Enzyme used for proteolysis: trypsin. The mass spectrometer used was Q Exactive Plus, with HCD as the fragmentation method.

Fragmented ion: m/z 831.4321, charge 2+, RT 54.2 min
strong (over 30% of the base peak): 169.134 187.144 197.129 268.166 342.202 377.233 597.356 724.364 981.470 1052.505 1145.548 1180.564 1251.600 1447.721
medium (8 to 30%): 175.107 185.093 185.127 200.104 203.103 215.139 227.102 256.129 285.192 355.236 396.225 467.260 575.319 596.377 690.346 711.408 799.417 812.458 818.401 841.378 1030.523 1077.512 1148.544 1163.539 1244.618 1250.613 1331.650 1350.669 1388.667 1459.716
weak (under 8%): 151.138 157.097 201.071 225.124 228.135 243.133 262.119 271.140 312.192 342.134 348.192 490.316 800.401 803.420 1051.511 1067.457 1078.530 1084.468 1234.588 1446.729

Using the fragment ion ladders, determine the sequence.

For precursor m/z 831.4321 and charge 2+: neutral mass 1660.850 Da.

Start at 19.018 (water plus a proton) and follow the y series from the C-terminus:
y1 185.127: +166.109 = R(+10.01)
y2 348.192: +163.065 = Y
y4 575.319: +227.127 = possibly A + R, or L/I + N, or Q + V (order not shown)
y5 690.346: +115.027 = D
y6 818.401: +128.055 = Q
y7 981.470: +163.069 = Y
y8 1052.505: +71.035 = A
y9 1180.564: +128.059 = Q
y10 1251.600: +71.036 = A
y11 1350.669: +99.069 = V
y12 1447.721: +97.052 = P
Difference between MH+ and the last y ion: 214.14 = possibly L/I + T (order not shown)

With a proton (1.007) as the starting point, the b ladder from the N-terminus reads:
b2 215.139: +214.132 = possibly L/I + T (order not shown)
b3 312.192: +97.053 = P

From these steps alone: [214.132 Da]PVAQAYQD[227.127 Da]YR(+10).

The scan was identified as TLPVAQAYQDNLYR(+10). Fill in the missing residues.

The gap of 214.132 is TL, calculated 214.132.
The gap of 227.127 is NL, calculated 227.127.
The whole peptide comes to 1660.845 Da, against 1660.850 measured.

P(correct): 0.99
What each peak is: 185.127 [y1], 348.192 [y2], 575.319 [y4], 690.346 [y5], 818.401 [y6], 981.470 [y7], 1052.505 [y8], 1180.564 [y9], 1251.600 [y10], 1350.669 [y11], 1447.721 [y12], 724.364 [y12(2+)], 215.139 [b2], 312.192 [b3], 800.401 [y6-H2O], 1163.539 [y9-NH3], 197.129 [b2-H2O], 1459.716 [b13-H2O], 187.144 [a2], 200.104 [int(AQ)], 228.135 [int(NL)], 268.166 [int(PVA)], 271.140 [int(AQA)], 396.225 [int(PVAQ)], 467.260 [int(PVAQA)]